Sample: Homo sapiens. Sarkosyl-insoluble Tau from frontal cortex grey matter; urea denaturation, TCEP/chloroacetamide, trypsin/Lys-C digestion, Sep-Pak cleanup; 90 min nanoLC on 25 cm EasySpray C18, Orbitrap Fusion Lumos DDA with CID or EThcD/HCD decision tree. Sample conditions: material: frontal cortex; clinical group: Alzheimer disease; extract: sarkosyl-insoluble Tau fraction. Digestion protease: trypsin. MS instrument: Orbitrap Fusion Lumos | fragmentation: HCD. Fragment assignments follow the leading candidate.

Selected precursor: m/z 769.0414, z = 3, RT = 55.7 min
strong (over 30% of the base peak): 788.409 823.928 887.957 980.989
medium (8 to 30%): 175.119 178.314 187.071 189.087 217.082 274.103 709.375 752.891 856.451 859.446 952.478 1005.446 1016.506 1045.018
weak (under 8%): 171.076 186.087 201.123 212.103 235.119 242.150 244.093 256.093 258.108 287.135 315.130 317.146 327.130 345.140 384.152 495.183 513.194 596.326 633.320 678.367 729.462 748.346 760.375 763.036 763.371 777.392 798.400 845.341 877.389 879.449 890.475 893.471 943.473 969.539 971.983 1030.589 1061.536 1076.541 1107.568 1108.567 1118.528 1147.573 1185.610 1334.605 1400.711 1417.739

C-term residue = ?
Arginine, R.

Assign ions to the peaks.
175.119 [y1+], 186.087 [int(GAG)], 187.071 [int(EG)], 189.087 [a2+], 201.123 [int(LS)], 217.082 [b2+], 244.093 [int(GEG)], 256.093 [b3-H2O+], 258.108 [int(EGA)], 274.103 [b3+], 315.130 [int(EGAG)], 317.146 [a4+], 327.130 [b4-H2O+], 345.140 [b4+], 384.152 [b5-H2O+], 513.194 [b6-H2O+], 596.326 [y10++], 678.367 [y5+], 709.375 [y12++], 752.891 [y13++], 763.036 [precursor-H2O+++], 763.371 [precursor-NH3+++], 788.409 [y14++], 823.928 [y15++], 859.446 [y16++], 879.449 [y17-NH3++], 887.957 [y17++], 943.473 [y18-H2O++], 952.478 [y18++], 971.983 [y19-H2O++], 980.989 [y19++], 1016.506 [y20++], 1045.018 [y21++], 1061.536 [y9-NH3+], 1400.711 [y12-NH3+], 1417.739 [y12+]

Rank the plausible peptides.
SEGAGEGAAASPELSALEEAFRR
Estimated confidence: 0.99
Also possible: none